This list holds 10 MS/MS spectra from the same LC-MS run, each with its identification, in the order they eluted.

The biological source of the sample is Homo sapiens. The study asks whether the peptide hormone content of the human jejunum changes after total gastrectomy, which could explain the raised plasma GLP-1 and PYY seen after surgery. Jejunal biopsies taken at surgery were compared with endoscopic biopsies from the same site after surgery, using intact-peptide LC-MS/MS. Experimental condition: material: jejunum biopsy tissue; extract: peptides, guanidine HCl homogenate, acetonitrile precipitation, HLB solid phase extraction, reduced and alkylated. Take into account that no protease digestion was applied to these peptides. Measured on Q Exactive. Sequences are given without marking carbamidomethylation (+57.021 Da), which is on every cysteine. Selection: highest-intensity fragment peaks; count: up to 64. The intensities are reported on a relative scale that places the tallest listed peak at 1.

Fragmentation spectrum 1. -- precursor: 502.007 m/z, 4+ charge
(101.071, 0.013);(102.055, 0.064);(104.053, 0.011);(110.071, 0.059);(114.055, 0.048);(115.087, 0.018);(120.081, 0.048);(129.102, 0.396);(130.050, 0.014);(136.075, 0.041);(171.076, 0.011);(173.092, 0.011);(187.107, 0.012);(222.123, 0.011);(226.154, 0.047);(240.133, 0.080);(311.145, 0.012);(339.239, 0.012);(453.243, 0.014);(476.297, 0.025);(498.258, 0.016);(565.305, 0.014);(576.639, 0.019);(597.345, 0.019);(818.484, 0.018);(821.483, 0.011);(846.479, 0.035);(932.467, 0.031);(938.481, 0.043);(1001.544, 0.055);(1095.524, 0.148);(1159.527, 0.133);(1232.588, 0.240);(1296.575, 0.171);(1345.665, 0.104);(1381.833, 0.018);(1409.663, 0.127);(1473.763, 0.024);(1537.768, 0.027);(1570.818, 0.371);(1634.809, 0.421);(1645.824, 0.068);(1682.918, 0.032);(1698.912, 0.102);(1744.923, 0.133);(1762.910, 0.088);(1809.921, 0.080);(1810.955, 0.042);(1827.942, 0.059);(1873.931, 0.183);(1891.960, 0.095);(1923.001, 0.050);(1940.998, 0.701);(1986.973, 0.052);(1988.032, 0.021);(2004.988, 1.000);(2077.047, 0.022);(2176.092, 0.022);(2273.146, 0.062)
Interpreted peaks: 1159.53 -> y9, 1296.58 -> y10 +H, 1409.66 -> y11 +L, 1537.77 -> y12 +K, 1634.81 -> y13 +P, 1762.91 -> y14 +K, 1891.96 -> y15 +E, 114.06 -> b1 +(ac)-A, 846.48 -> b7, 130.05 -> y1-H2O, 932.47 -> y8-CH4SO, 1095.52 -> y9-CH4SO, 1232.59 -> y10-CH4SO, 1345.67 -> y11-CH4SO, 1473.76 -> y12-CH4SO, 1570.82 -> y13-CH4SO, 1698.91 -> y14-CH4SO, 1744.92 -> y14-H2O, 1873.93 -> y15-H2O, 818.48 -> a7, 2004.99 -> precursor, 339.24 -> internal-PKL, 476.30 -> internal-PKLH, 102.06 -> imm(E), 104.05 -> imm(M), 110.07 -> imm(H), 120.08 -> imm(F), 136.08 -> imm(Y)
Possible identities:
- (ac)-AEKPKLHYFNARGRM(ox)E, probability 0.90
Modifications: acetylation on the N-terminus and oxidation on M15 | Bonds covered: 7 of 15 | Protein: Glutathione S-transferase A1 (GSTA1, P08263) | Taxon: Homo sapiens

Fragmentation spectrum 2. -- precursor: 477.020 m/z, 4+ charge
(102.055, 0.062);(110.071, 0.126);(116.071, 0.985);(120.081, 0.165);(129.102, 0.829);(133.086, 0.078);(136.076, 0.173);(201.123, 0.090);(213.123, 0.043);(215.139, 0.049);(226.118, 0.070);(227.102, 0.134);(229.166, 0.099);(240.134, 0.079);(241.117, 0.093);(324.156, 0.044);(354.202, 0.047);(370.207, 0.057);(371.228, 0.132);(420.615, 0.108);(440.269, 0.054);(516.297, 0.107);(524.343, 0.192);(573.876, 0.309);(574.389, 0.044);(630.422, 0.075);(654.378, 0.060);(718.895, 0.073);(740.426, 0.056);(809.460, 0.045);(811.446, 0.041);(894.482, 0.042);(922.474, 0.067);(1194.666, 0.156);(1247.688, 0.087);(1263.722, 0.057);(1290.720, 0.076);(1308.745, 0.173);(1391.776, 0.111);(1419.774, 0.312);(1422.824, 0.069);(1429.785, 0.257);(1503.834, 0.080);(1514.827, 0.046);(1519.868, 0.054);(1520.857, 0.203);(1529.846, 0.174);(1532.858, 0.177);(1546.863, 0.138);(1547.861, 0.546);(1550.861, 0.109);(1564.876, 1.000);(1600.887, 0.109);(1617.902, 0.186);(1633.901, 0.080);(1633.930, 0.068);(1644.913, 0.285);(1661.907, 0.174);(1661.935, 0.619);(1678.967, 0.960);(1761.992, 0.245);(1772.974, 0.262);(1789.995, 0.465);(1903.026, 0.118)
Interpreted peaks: 116.07 -> y1 +P, 371.23 -> b3 +KEL, 740.43 -> b7, 516.30 -> b9 2+ +KY, 1564.88 -> b13, 1661.94 -> b14 +P, 1790.00 -> b15 +Q, 226.12 -> y2-H2O, 227.10 -> y2-NH3, 324.16 -> y3-NH3, 1419.77 -> y12-H2O, 240.13 -> b2-H2O, 241.12 -> b2-NH3, 354.20 -> b3-NH3, 1546.86 -> b13-H2O, 1547.86 -> b13-NH3, 1644.91 -> b14-NH3, 1772.97 -> b15-NH3, 1633.93 -> a14, 1761.99 -> a15, 370.21 -> internal-PSGK, 102.06 -> imm(E), 136.08 -> imm(Y)
Possible identities:
- KELPSGKKYLRYTPQP, probability 0.90
Modifications: none | Bonds covered: 6 of 15 | Protein: Peroxiredoxin-6 (PRDX6, P30041) | Taxon: Homo sapiens

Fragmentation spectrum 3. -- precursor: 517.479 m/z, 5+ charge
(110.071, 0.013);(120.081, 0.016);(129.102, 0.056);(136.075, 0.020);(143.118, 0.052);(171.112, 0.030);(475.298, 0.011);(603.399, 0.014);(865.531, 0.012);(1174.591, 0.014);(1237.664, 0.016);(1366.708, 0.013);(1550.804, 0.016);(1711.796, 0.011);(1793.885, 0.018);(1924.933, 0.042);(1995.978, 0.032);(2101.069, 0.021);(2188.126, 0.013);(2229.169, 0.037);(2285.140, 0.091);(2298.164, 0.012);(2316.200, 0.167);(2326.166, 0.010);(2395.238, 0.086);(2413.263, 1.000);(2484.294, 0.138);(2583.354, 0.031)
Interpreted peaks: 475.30 -> y4, 603.40 -> y5 +K, 865.53 -> y7 +YV, 1237.66 -> y10 +GWE, 1366.71 -> y11 +E, 2101.07 -> y17, 2229.17 -> y18 +K, 2316.20 -> y19 +S, 2413.26 -> y20 +P, 2484.29 -> y21 +A, 171.11 -> b2 +VA, 129.10 -> y1-H2O, 2395.24 -> y20-H2O, 143.12 -> a2, 2583.35 -> precursor, 136.08 -> imm(Y)
Possible identities:
- VAPSKAREYSKEGWEYVKARTK, probability 0.90
Modifications: none | Bonds covered: 10 of 21 | Protein: MICOS complex subunit MIC13 (MICOS13, Q5XKP0) | Taxon: Homo sapiens

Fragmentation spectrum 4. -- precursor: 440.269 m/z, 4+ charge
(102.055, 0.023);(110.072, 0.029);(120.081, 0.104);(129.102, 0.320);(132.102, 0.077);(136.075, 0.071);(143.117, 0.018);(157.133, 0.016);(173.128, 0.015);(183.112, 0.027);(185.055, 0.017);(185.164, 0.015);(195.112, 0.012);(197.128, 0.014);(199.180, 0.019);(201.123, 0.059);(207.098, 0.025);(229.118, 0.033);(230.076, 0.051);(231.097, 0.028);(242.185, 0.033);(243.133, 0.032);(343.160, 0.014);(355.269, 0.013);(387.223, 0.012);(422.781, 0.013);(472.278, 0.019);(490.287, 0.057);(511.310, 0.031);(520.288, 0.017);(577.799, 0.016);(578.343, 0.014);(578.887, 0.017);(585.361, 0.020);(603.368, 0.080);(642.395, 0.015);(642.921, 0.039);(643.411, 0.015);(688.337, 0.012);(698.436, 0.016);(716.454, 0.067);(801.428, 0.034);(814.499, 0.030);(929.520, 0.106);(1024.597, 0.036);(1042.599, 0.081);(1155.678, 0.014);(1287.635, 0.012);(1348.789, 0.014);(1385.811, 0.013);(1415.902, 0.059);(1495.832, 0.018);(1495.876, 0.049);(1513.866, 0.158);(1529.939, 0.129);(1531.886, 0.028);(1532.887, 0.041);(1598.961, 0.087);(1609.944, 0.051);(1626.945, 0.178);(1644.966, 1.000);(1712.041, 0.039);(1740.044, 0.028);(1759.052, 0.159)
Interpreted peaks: 132.10 -> y1 +L, 490.29 -> y4 +KTE, 603.37 -> y5 +L, 716.45 -> y6 +L, 422.78 -> y7 2+ +K, 578.89 -> y10 2+ +KAL, 1415.90 -> y12 +MK, 1529.94 -> y13 +N, 1644.97 -> y14 +D, 229.12 -> b2 +LD, 343.16 -> b3 +N, 801.43 -> b7, 1042.60 -> b9 +LK, 1155.68 -> b10 +L, 578.34 -> b10 2+, 1626.95 -> b14, 243.13 -> y2-H2O, 472.28 -> y4-H2O, 585.36 -> y5-H2O, 698.44 -> y6-H2O, 1024.60 -> b9-H2O, 1609.94 -> b14-NH3, 201.12 -> a2, 1598.96 -> a14, 230.08 -> internal-DN, 231.10 -> internal-TE, 242.19 -> internal-LK, 355.27 -> internal-LKL, 102.06 -> imm(E)
Possible identities:
- LDNMKKALKLLKTEL, probability 0.99
Modifications: none | Bonds covered: 10 of 14 | Protein: Anterior gradient protein 2 homolog (AGR2, O95994) | Taxon: Homo sapiens

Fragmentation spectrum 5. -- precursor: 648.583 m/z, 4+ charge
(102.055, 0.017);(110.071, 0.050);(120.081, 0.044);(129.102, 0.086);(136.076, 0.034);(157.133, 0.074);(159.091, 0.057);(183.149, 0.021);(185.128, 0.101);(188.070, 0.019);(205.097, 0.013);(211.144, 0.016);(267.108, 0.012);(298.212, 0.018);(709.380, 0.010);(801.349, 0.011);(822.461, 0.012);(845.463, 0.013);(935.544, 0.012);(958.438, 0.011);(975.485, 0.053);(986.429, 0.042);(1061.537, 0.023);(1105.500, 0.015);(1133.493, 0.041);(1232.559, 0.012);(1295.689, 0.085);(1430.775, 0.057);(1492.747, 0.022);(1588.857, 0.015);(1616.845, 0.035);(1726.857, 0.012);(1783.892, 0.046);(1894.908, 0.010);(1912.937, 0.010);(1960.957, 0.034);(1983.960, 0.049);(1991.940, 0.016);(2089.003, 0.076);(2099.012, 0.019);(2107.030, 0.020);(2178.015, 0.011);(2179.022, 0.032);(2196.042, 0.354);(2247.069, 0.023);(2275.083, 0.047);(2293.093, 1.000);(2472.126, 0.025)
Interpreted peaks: 975.49 -> y8, 267.11 -> b2 +HE, 709.38 -> b5 +WKK, 822.46 -> b6 +L, 935.54 -> b7 +I, 1430.78 -> b11, 1616.85 -> b12 +W, 958.44 -> y8-NH3, 1588.86 -> a12, 102.06 -> imm(E), 110.07 -> imm(H), 159.09 -> imm(W)
Possible identities:
- HEWKKLIMVQHWPETVCEKI, probability 0.90
Modifications: only the fixed ones | Bonds covered: 6 of 19 | Protein: Ribonuclease T2 (RNASET2, O00584) | Taxon: Homo sapiens

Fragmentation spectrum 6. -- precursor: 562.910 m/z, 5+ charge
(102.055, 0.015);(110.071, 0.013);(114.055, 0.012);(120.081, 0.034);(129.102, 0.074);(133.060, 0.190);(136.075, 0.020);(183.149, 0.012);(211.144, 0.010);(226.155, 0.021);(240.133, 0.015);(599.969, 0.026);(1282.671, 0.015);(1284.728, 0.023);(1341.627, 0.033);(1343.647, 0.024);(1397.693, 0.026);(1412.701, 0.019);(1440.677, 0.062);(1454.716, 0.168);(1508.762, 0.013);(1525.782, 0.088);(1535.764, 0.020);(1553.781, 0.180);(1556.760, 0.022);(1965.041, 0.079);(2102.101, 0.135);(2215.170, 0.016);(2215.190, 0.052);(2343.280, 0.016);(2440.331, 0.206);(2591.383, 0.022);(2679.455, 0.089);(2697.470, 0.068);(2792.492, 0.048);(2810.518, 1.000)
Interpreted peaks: 1965.04 -> y16, 2102.10 -> y17 +H, 2215.19 -> y18 +L, 2343.28 -> y19 +K, 2440.33 -> y20 +P, 1284.73 -> y21 2+ +K, 2697.47 -> y22 +E, 114.06 -> b1 +(ac)-A, 2679.46 -> y22-H2O, 2810.52 -> precursor, 102.06 -> imm(E), 110.07 -> imm(H), 136.08 -> imm(Y)
Possible identities:
- (ac)-AEKPKLHYSNIRGRMESIRWLLA, probability 0.90
Modifications: acetylation on the N-terminus | Bonds covered: 7 of 22 | Protein: Glutathione S-transferase A2 (GSTA2, P09210) | Taxon: Homo sapiens

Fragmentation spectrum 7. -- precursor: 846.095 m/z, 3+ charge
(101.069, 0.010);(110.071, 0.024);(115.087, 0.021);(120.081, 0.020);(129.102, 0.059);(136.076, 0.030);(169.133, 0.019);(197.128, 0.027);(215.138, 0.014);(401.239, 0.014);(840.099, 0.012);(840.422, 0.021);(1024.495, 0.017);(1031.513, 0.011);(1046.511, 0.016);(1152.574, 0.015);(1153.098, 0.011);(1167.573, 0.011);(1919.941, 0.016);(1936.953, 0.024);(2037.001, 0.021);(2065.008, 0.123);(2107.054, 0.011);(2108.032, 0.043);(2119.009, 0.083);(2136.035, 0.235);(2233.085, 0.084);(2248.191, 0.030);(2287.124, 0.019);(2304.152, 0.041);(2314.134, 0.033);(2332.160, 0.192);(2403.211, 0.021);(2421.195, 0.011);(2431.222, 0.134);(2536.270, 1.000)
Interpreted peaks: 401.24 -> y4, 2248.19 -> y20, 1936.95 -> b16, 2065.01 -> b17 +Q, 2136.04 -> b18 +A, 2233.09 -> b19 +P, 2332.16 -> b20 +V, 2431.22 -> b21 +V, 1024.50 -> b17-NH3 2+, 2119.01 -> b18-NH3, 2314.13 -> b20-H2O, 2037.00 -> a17, 2108.03 -> a18, 2304.15 -> a20, 840.42 -> precursor-NH3 3+, 2536.27 -> precursor, 169.13 -> internal-PV-CO, 197.13 -> internal-PV, 101.07 -> imm(Q), 110.07 -> imm(H), 120.08 -> imm(F)
Possible identities:
- (ac)-MDFSRRSFHRSLSSSLQAPVVS, probability 0.90
Modifications: acetylation on the N-terminus | Bonds covered: 7 of 21 | Protein: Keratin, type I cytoskeletal 20 (KRT20, P35900) | Taxon: Homo sapiens

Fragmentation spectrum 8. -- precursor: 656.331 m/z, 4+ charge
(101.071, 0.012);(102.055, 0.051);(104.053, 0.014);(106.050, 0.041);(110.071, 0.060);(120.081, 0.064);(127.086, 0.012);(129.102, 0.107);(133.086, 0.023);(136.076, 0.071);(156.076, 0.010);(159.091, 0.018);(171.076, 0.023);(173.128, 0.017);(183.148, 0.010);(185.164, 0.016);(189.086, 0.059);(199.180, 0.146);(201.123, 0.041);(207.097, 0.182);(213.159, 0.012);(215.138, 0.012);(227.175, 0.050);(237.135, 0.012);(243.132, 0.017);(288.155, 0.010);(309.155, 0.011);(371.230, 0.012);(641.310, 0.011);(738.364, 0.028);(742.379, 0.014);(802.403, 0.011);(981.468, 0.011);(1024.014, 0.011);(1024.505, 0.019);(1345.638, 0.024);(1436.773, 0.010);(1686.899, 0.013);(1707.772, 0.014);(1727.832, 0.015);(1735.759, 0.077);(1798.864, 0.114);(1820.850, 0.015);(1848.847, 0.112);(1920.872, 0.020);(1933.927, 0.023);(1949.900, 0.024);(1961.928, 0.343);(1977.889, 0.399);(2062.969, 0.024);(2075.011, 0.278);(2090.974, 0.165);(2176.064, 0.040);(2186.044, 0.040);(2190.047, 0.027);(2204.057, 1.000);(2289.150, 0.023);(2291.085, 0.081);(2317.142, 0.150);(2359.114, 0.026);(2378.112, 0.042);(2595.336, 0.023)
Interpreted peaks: 106.05 -> y1 +S, 207.10 -> y2 +T, 227.18 -> b2 +II, 1727.83 -> b15, 1798.86 -> b16 +A, 1961.93 -> b17 +Y, 981.47 -> b17 2+, 2075.01 -> b18 +L, 2204.06 -> b19 +E, 2317.14 -> b20 +I, 189.09 -> y2-H2O, 288.16 -> y3-H2O, 2378.11 -> y21-H2O, 2186.04 -> b19-H2O, 199.18 -> a2, 1933.93 -> a17, 2176.06 -> a19, 2289.15 -> a20, 173.13 -> internal-VT-CO, 185.16 -> internal-IV-CO, 201.12 -> internal-VT, 213.16 -> internal-IV, 215.14 -> internal-LE-CO, 243.13 -> internal-LE, 738.36 -> internal-PHSRPY, 102.06 -> imm(E), 104.05 -> imm(M), 110.07 -> imm(H), 136.08 -> imm(Y)
Possible identities:
- IIGGTECKPHSRPYMAYLEIVTS, probability 0.90
Modifications: only the fixed ones | Bonds covered: 9 of 22 | Protein: Chymase (CMA1, P23946) | Taxon: Homo sapiens

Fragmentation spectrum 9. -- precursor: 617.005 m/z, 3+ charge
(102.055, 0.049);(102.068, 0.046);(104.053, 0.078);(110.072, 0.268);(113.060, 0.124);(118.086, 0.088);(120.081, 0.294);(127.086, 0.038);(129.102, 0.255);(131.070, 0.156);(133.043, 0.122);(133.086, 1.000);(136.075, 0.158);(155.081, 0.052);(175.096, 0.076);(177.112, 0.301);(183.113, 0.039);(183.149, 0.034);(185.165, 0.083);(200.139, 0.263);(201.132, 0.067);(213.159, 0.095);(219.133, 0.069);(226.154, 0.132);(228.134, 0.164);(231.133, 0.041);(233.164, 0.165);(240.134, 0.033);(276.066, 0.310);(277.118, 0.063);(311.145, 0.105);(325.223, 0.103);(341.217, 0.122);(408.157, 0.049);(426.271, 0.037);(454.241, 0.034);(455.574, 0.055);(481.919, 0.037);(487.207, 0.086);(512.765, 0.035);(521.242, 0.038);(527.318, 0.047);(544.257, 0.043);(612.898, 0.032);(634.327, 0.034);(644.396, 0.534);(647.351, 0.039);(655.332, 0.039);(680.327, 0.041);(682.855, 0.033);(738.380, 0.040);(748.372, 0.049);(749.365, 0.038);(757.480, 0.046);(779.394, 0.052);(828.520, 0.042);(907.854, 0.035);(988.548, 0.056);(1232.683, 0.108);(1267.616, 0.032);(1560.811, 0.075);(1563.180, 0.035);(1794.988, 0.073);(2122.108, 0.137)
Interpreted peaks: 118.09 -> y1 +V, 219.13 -> y2 +T, 644.40 -> y6, 757.48 -> y7 +L, 828.52 -> y8 +A, 988.55 -> y9 +C, 1232.68 -> y11 +ML, 228.13 -> b2 +NL, 341.22 -> b3 +L, 748.37 -> b6 +FEM, 200.14 -> a2, 325.22 -> internal-PKV, 408.16 -> internal-FEM, 426.27 -> internal-PKVT, 521.24 -> internal-LFEM, 527.32 -> internal-PKVTT, 102.06 -> imm(E), 104.05 -> imm(M), 120.08 -> imm(F), 133.04 -> imm(C(cam))
Possible identities:
- NLLFEMLCALPKVTTV, probability 0.99
Modifications: only the fixed ones | Bonds covered: 10 of 15 | Protein: Guanidino acid hydrolase, mitochondrial (AGMAT, Q9BSE5) | Taxon: Homo sapiens

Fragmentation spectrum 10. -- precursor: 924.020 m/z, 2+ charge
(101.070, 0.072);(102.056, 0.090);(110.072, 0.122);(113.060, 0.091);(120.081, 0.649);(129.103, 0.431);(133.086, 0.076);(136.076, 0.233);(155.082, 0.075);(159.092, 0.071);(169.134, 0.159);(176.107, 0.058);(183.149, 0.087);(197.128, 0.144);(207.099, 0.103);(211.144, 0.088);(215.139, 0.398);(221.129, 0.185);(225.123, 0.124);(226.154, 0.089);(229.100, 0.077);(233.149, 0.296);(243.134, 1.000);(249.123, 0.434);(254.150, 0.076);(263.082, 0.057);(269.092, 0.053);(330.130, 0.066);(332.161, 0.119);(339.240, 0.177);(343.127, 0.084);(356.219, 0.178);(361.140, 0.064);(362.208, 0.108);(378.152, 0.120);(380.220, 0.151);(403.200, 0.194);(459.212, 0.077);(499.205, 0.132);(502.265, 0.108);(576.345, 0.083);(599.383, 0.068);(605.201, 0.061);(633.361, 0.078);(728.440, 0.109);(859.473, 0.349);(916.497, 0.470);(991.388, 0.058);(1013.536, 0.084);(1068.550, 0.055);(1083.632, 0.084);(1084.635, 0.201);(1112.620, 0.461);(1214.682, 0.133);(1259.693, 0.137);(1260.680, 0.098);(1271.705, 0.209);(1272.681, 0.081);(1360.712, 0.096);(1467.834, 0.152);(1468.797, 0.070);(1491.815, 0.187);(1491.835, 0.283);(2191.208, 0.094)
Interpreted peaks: 233.15 -> y2 +TL, 380.22 -> y3 +F, 576.35 -> y5 +PV, 633.36 -> y6 +G, 1491.84 -> y13, 243.13 -> b2 +EL, 356.22 -> b3 +I, 1083.63 -> b9, 1214.68 -> b10 +M, 1271.71 -> b11 +G, 1467.83 -> b13 +PV, 362.21 -> y3-H2O, 225.12 -> b2-H2O, 102.06 -> a1, 215.14 -> a2, 254.15 -> internal-GPV, 339.24 -> internal-PLK, 728.44 -> internal-PLKIFE, 120.08 -> imm(F)
Possible identities:
- ELIPLKIFEMGPVFTL, probability 0.90
Modifications: none | Bonds covered: 7 of 15 | Protein: Cytochrome c oxidase subunit 2 (MT-CO2, P00403) | Taxon: Homo sapiens